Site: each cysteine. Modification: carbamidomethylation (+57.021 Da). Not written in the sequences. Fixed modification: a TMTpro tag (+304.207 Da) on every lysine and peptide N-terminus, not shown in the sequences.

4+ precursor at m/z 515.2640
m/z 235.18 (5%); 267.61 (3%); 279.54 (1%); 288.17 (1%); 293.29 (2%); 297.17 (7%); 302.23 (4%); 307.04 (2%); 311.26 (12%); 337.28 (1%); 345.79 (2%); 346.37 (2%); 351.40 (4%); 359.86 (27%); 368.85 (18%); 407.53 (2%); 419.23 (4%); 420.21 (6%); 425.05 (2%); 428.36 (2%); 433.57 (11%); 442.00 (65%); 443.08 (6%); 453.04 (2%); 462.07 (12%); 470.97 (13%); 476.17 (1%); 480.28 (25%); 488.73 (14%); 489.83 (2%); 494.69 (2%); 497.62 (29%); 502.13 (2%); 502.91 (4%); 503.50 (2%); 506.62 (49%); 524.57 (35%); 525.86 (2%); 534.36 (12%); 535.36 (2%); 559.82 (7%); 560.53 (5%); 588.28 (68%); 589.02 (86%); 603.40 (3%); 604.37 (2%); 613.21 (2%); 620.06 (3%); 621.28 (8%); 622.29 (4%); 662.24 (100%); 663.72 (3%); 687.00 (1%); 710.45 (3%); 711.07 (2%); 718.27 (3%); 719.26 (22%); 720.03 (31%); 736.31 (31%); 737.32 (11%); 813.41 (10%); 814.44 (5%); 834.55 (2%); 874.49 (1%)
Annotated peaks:
y5: 588.28
y7: 813.41
y9++: 524.57
y10++: 559.82
y12++: 662.24
b1: 420.21
b2: 534.36
b3: 621.28
b3++: 311.26
b4: 736.31
b4++: 368.85
b6++: 470.97
b4-H2O: 718.27
b4-NH3 or y13++: 719.26
b2 M+1: 535.36
b3 M+1: 622.29
b4 M+1: 737.32
y7 M+1: 814.44
Proposed peptide: DNSDFGAPHPQVQSVR (very strong)
Molecular formula: C82[13C]7H137N25[15N]2O29; Monoisotopic mass: 2057.0251 Da; Mass error: +0.9 ppm; Matched intensity: 45%; Bond coverage: 8 of 15; Protein match: Beta-crystallin B2 (Crybb2, P62696); Position in protein: 173-188; Species: Mus musculus; Precursor neutral mass: 2057.027 Da

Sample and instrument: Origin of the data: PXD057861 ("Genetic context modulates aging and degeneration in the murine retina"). Sample from Mus musculus. Conditions of this sample: material: retina; mixed conditions: nine mouse strains at 4, 12 and 18 months, both sexes, plus pooled carrier channel. The digestion used trypsin. The spectra come from Orbitrap Eclipse, and fragmentation was by CID. Expect fragment mass errors of up to 0.5 m/z.